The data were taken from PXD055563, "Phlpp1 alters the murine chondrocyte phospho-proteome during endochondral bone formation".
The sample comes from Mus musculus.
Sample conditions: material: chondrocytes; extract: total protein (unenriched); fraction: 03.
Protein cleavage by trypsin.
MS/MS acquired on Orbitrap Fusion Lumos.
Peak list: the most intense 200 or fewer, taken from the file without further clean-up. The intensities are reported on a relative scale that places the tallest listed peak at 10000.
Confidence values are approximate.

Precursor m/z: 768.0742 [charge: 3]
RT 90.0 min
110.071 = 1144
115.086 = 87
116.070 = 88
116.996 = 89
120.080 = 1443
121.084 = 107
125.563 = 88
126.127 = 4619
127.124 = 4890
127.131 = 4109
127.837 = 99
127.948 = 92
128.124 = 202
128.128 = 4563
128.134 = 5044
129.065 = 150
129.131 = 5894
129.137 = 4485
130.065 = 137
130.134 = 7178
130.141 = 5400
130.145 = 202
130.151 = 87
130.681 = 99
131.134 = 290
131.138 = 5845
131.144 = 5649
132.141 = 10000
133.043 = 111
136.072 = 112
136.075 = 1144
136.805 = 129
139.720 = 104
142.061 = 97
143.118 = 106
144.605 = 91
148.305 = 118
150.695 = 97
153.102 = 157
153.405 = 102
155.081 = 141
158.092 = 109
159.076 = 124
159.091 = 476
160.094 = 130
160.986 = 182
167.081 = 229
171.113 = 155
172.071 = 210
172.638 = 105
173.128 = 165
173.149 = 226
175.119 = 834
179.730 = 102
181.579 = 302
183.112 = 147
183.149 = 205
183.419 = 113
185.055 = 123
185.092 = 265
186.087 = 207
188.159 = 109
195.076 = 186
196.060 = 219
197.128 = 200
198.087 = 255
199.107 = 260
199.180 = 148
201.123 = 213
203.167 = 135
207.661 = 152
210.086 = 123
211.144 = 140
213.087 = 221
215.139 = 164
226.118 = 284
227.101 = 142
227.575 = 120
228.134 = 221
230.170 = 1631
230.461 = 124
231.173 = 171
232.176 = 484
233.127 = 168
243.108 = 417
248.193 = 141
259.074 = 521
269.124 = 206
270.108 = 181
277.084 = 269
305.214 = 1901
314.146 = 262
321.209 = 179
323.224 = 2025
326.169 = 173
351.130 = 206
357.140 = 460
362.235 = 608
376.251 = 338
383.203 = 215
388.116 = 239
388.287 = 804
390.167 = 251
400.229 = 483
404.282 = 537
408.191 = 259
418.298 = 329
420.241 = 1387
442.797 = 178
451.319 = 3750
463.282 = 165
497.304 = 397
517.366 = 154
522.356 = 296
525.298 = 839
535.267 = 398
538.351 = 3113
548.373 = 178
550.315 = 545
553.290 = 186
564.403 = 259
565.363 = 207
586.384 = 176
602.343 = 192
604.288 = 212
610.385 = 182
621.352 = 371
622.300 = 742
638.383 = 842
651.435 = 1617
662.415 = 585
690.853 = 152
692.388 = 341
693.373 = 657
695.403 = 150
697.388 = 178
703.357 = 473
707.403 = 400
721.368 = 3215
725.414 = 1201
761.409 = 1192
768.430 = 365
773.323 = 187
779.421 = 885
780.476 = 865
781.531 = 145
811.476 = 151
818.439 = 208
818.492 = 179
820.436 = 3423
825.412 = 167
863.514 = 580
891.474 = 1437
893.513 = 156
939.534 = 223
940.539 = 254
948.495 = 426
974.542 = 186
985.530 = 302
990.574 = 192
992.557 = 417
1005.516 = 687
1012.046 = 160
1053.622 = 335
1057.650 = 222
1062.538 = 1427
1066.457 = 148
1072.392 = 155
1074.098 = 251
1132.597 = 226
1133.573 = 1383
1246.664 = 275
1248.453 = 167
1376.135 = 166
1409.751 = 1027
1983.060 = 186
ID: [TMTpro]-N[Deamidated]DSVVAGGGAIEM[Oxidation]ELSK[TMTpro]
Confidence: very high
Mods: a TMTpro tag on the N-terminus, deamidation on N1, oxidation on M13 and a TMTpro tag on K17
Monoisotopic mass: 2301.2019 Da
Mass error: -0.5 ppm
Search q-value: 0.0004
From protein: T-complex protein 1 subunit eta (Cct7, P80313)
Residues: 402-418
Measured neutral mass: 2301.201 Da
Order taken from the database: E12-M13
Annotated peaks:
| m/z | ion |
|---|---|
| 126.127 | reporter |
| 127.124 | reporter |
| 127.131 | reporter |
| 128.124 | reporter |
| 128.128 | reporter |
| 128.134 | reporter |
| 129.065 | int. AG |
| 129.131 | reporter |
| 129.137 | reporter |
| 130.134 | reporter |
| 130.141 | reporter |
| 130.145 | reporter |
| 131.134 | reporter |
| 131.138 | reporter |
| 131.144 | reporter |
| 132.141 | reporter |
| 143.118 | int. VA-CO |
| 171.113 | int. VA |
| 172.071 | int. GGG |
| 173.128 | int. LS-CO |
| 183.112 | int. LS-H2O |
| 186.087 | int. AGG |
| 201.123 | int. LS |
| 228.134 | int. VAG |
| 243.108 | int. AGGG |
| 259.074 | int. EM[Oxidation]-H2O |
| 277.084 | int. EM[Oxidation] |
| 305.214 | cleaved tag |
| 390.167 | int. IEM[Oxidation] |
| 420.241 | b1 |
| 451.319 | y1 |
| 535.267 | b2 |
| 538.351 | y2 |
| 604.288 | b3-H2O |
| 622.300 | b3 |
| 651.435 | y3 |
| 693.373 | a4 |
| 703.357 | b4-H2O |
| 721.368 | b4 |
| 780.476 | y4 |
| 820.436 | b5 |
| 863.514 | y5-CH4SO |
| 891.474 | b6 |
| 948.495 | b7 |
| 992.557 | y6-CH4SO |
| 1005.516 | b8 |
| 1062.538 | b9 |
| 1133.573 | b10 |
| 1246.664 | b11 |